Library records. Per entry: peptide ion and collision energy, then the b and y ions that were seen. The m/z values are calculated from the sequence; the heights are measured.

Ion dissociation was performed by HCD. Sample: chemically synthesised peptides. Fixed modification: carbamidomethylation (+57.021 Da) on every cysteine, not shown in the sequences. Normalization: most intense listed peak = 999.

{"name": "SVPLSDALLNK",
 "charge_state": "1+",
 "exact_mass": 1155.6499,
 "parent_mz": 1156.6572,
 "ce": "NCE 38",
 "mass": [147.113, 187.108, 261.156, 284.160, 374.240, 487.324, 558.361, 670.341, 673.388, 760.420, 970.557],
 "RelativeIntensity": [204, 188, 999, 282, 516, 252, 296, 199, 87, 181, 259],
 "ann": ["y1", "b2", "y2", "b3", "y3", "y4", "y5", "b7", "y6", "y7", "y9"]}

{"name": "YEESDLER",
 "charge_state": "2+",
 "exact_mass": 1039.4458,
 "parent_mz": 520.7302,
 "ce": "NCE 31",
 "mass": [175.119, 293.113, 304.162, 310.156, 417.246, 422.156, 532.273, 619.305, 748.347, 877.390],
 "RelativeIntensity": [125, 334, 48, 10, 167, 27, 87, 319, 999, 389],
 "ann": ["y1", "b2", "y2", "y5++", "y3", "b3", "y4", "y5", "y6", "y7"]}

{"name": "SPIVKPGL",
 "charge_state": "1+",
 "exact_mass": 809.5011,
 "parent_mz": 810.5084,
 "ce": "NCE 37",
 "mass": [185.092, 189.123, 286.176, 298.176, 397.245, 414.271],
 "RelativeIntensity": [396, 11, 296, 999, 200, 162],
 "ann": ["b2", "y2", "y3", "b3", "b4", "y4"]}